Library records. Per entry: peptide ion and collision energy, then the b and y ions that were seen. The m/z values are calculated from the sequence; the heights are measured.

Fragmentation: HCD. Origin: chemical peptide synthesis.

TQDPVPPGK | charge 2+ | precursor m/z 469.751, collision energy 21
204.13 [0.01] <y2>
230.11 [0.68] <b2>
301.19 [0.06] <y3>
345.14 [0.45] <b3>
398.24 [0.64] <y4>
419.23 [0.05] <y8^2+>
442.19 [0.03] <b4>
497.31 [0.01] <y5>
541.26 [0.26] <b5>
594.36 [0.55] <y6>
638.31 [0.03] <b6>
709.39 [1.00] <y7>
837.45 [0.01] <y8>

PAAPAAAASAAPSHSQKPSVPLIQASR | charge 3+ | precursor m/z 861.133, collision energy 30
169.10 [0.59] <b2>
175.12 [0.03] <y1>
240.13 [0.77] <b3>
333.19 [0.02] <y3>
337.19 [0.08] <b4>
408.22 [0.14] <b5>
479.26 [0.17] <b6>
550.30 [0.14] <b7>
598.36 [0.02] <y11^2+>
621.34 [0.07] <b8>
629.81 [0.02] <b15^2+>
708.37 [0.02] <b9>
757.89 [0.07] <b17^2+>
774.44 [0.03] <y14^2+>
779.40 [0.03] <b10>
784.47 [0.24] <y7>
850.44 [0.02] <b11>
866.48 [0.49] <y16^2+>
899.47 [0.02] <b20^2+>
902.00 [0.26] <y17^2+>
937.52 [0.20] <y18^2+>
981.03 [0.57] <y19^2+>
1016.55 [0.60] <y20^2+>
1052.07 [0.58] <y21^2+>
1067.62 [0.65] <y10>
1087.59 [0.30] <y22^2+>
1123.11 [0.13] <y23^2+>
1171.63 [1.00] <y24^2+>
1195.72 [0.06] <y11>
1207.15 [0.13] <y25^2+>
1242.67 [0.07] <y26^2+>
1410.81 [0.07] <y13>

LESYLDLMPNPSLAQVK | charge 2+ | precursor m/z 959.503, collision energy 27
147.11 [0.02] <y1>
243.13 [0.08] <b2>
246.18 [0.02] <y2>
330.17 [0.06] <b3>
374.24 [0.03] <y3>
445.28 [0.07] <y4>
477.27 [0.02] <y9^2+>
493.23 [0.06] <b4>
558.36 [0.02] <y5>
606.31 [0.03] <b5>
721.34 [0.09] <b6>
742.45 [0.13] <y7>
834.42 [0.08] <b7>
856.49 [0.03] <y8>
953.54 [1.00] <y9>
965.46 [0.06] <b8>
1084.58 [0.28] <y10>
1197.67 [0.09] <y11>
1312.69 [0.17] <y12>
1425.78 [0.07] <y13>

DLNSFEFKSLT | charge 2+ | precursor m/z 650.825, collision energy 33
120.07 [0.62] <y1>
229.12 [1.00] <b2>
233.15 [0.13] <y2>
298.18 [0.01] <y5^2+>
320.18 [0.01] <y3>
343.16 [0.49] <b3>
430.19 [0.31] <b4>
436.23 [0.02] <y7^2+>
448.28 [0.54] <y4>
491.24 [0.01] <b8^2+>
534.75 [0.02] <b9^2+>
595.34 [0.53] <y5>
706.30 [0.05] <b6>
724.39 [0.52] <y6>
853.37 [0.09] <b7>
871.46 [0.37] <y7>
958.49 [0.24] <y8>
981.47 [0.04] <b8>
1068.50 [0.41] <b9>
1072.53 [0.27] <y9>
1181.58 [0.05] <b10>

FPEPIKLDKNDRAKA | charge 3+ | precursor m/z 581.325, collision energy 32
245.13 [0.11] <b2>
374.17 [0.06] <b3>
401.73 [0.06] <y7^2+>
445.29 [0.03] <y4>
459.24 [0.02] <y8^2+>
515.79 [0.02] <y9^2+>
560.32 [0.02] <y5>
579.83 [0.10] <y10^2+>
636.38 [0.05] <y11^2+>
674.36 [0.07] <y6>
684.90 [1.00] <y12^2+>
749.42 [0.17] <y13^2+>
797.95 [0.28] <y14^2+>
802.45 [0.05] <y7>
917.48 [0.06] <y8>
1030.56 [0.05] <y9>

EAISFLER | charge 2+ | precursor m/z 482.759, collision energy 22
175.12 [0.06] <y1>
201.09 [0.22] <b2>
282.66 [0.01] <y4^2+>
304.16 [0.16] <y2>
314.17 [0.05] <b3>
326.18 [0.09] <y5^2+>
382.72 [0.18] <y6^2+>
401.20 [0.01] <b4>
417.25 [0.40] <y3>
564.31 [0.40] <y4>
651.35 [1.00] <y5>
764.43 [0.21] <y6>
835.47 [0.02] <y7>

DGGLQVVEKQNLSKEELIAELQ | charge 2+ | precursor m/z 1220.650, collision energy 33
147.08 [0.62] <y1>
173.06 [0.06] <b2>
230.08 [0.76] <b3>
260.16 [0.69] <y2>
343.16 [0.88] <b4>
389.20 [0.07] <y3>
460.24 [0.16] <y4>
471.22 [0.80] <b5>
570.29 [1.00] <b6>
573.32 [0.09] <y5>
584.80 [0.02] <b11^2+>
669.36 [0.37] <b7>
684.86 [0.02] <b13^2+>
686.41 [0.03] <y6>
748.91 [0.02] <b14^2+>
798.40 [0.22] <b8>
813.43 [0.19] <b15^2+>
815.45 [0.04] <y7>
877.95 [0.30] <b16^2+>
926.49 [0.14] <b9>
934.49 [0.21] <b17^2+>
944.49 [0.02] <y8>
985.54 [0.02] <y17^2+>
991.03 [0.11] <b18^2+>
1026.55 [0.10] <b19^2+>
1054.55 [0.17] <b10>
1072.59 [0.04] <y9>
1091.07 [0.13] <b20^2+>
1147.62 [0.07] <b21^2+>
1159.62 [0.05] <y10>
1168.60 [0.11] <b11>
1281.68 [0.15] <b12>
1368.71 [0.05] <b13>
1386.75 [0.03] <y12>

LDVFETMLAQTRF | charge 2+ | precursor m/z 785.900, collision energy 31
229.12 [0.56] <b2>
322.19 [0.09] <y2>
328.19 [0.57] <b3>
423.24 [0.24] <y3>
475.26 [0.11] <b4>
551.29 [0.36] <y4>
604.30 [0.10] <b5>
622.33 [0.81] <y5>
735.41 [0.68] <y6>
836.39 [0.07] <b7>
866.46 [0.65] <y7>
949.47 [0.12] <b8>
967.50 [1.00] <y8>
1096.55 [0.80] <y9>
1243.61 [0.67] <y10>
1342.68 [0.12] <y11>

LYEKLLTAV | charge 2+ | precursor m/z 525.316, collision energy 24
118.09 [0.29] <y1>
189.12 [0.31] <y2>
277.15 [0.40] <b2>
290.17 [0.14] <y3>
403.26 [0.02] <y4>
406.20 [0.05] <b3>
431.26 [0.05] <b7^2+>
466.78 [0.15] <b8^2+>
468.77 [0.06] <y8^2+>
534.29 [0.03] <b4>
644.43 [0.15] <y6>
647.38 [0.07] <b5>
760.46 [0.22] <b6>
773.48 [1.00] <y7>
861.51 [0.33] <b7>
932.55 [0.41] <b8>
936.54 [0.30] <y8>

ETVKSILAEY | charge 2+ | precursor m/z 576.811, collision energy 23
182.08 [1.00] <y1>
231.10 [0.06] <b2>
311.12 [0.26] <y2>
330.17 [0.02] <b3>
382.16 [0.18] <y3>
386.23 [0.02] <b7^2+>
421.75 [0.08] <b8^2+>
458.26 [0.02] <b4>
486.27 [0.24] <b9^2+>
495.24 [0.06] <y4>
545.29 [0.01] <b5>
658.38 [0.08] <b6>
695.36 [0.01] <y6>
771.46 [0.27] <b7>
823.46 [0.07] <y7>
842.50 [0.48] <b8>
922.52 [0.08] <y8>
971.54 [0.76] <b9>

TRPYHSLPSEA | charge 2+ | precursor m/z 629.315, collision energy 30
219.10 [0.06] <y2>
258.16 [0.07] <b2>
306.13 [0.07] <y3>
328.17 [0.05] <b5^2+>
371.69 [0.17] <b6^2+>
403.18 [0.95] <y4>
428.23 [0.18] <b7^2+>
476.75 [0.08] <b8^2+>
516.27 [0.08] <y5>
520.27 [0.08] <b9^2+>
584.79 [0.18] <b10^2+>
655.33 [0.13] <b5>
742.36 [0.14] <b6>
855.45 [1.00] <b7>
1039.53 [0.03] <b9>

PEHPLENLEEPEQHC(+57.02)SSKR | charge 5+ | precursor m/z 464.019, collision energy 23
175.12 [0.02] <y1>
227.10 [0.03] <b2>
287.65 [0.03] <b5^2+>
352.17 [0.05] <b6^2+>
364.16 [0.07] <b3>
376.85 [0.56] <y9^3+>
387.69 [0.04] <y6^2+>
409.20 [0.34] <b7^2+>
461.21 [0.02] <b4>
465.74 [0.29] <b8^2+>
477.28 [0.02] <y4>
516.24 [0.11] <y8^2+>
530.26 [0.21] <b9^2+>
564.76 [1.00] <y9^2+>
574.30 [0.02] <b5>
594.78 [0.06] <b10^2+>
629.29 [0.15] <y10^2+>
637.31 [0.02] <y5>
693.81 [0.05] <y11^2+>
703.34 [0.05] <b6>
774.37 [0.02] <y6>
817.38 [0.16] <b7>
930.47 [0.04] <b8>